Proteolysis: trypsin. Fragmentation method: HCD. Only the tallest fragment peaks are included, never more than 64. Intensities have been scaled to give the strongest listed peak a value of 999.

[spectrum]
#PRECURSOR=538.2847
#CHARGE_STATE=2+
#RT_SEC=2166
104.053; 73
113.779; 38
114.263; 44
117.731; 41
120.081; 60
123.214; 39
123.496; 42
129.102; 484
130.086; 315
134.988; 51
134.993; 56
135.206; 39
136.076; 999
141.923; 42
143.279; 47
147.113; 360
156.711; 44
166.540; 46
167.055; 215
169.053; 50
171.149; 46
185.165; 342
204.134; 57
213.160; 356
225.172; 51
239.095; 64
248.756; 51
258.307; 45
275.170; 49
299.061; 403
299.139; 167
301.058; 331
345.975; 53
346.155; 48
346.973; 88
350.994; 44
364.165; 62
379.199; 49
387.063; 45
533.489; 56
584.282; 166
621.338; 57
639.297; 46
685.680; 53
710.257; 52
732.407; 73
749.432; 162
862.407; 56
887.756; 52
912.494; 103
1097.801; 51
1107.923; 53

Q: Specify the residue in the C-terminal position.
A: Lysine, i.e. K.

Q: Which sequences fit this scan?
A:
  YYTRITMK (high)

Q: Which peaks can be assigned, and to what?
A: {"immonium Y": 136.076, "y1-H2O": 129.102, "y1": 147.113, "y1-NH3": 130.086, "a2": 299.139, "b4": 584.282, "y6": 749.432, "y7": 912.494, "immonium M": 104.053, "y6-NH3": 732.407, "y3": 379.199}

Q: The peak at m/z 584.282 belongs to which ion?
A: You are looking at b4 at m/z 584.282, which corresponds to the first 4 residues (YYTR), charge 1+.